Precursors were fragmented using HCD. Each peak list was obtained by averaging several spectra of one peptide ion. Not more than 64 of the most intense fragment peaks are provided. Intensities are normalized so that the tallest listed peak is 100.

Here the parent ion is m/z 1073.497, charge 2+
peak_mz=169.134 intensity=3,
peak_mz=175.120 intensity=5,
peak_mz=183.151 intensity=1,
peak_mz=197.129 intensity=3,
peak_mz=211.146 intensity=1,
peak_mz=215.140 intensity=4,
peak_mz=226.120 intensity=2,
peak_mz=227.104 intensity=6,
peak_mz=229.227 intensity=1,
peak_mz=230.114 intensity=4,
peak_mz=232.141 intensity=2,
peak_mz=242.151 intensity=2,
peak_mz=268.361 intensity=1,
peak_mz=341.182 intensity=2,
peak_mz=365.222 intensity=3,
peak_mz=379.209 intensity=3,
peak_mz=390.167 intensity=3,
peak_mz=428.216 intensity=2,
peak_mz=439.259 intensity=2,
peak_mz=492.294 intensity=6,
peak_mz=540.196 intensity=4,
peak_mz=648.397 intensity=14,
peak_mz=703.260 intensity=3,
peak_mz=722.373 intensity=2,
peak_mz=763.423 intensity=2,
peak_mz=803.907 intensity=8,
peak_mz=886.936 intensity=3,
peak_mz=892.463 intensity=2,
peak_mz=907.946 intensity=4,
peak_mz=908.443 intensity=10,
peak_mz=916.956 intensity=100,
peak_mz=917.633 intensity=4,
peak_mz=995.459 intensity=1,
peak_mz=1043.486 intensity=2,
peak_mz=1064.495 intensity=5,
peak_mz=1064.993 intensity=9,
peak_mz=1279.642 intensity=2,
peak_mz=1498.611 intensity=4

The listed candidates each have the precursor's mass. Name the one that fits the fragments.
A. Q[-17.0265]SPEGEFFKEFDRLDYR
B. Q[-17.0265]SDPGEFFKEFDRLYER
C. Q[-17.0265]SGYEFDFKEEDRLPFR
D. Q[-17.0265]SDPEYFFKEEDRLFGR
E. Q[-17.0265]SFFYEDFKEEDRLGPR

Which one? D, Q[-17.0265]SDPEYFFKEEDRLFGR.

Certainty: confident, 99%
Peak annotations: 175.120 [y1], 232.141 [y2], 379.209 [y3], 492.294 [y4], 648.397 [y5], 763.423 [y6], 892.463 [y7], 722.373 [y11^2+], 803.907 [y12^2+], 916.956 [y14^2+], 540.196 [b5], 703.260 [b6], 1498.611 [b12], 1279.642 [y10-17], 907.946 [y14-18^2+], 908.443 [y14-17^2+], 1064.495 [p-18^2+], 1064.993 [p-17^2+], 227.104 [internal PE], 390.167 [internal PEY]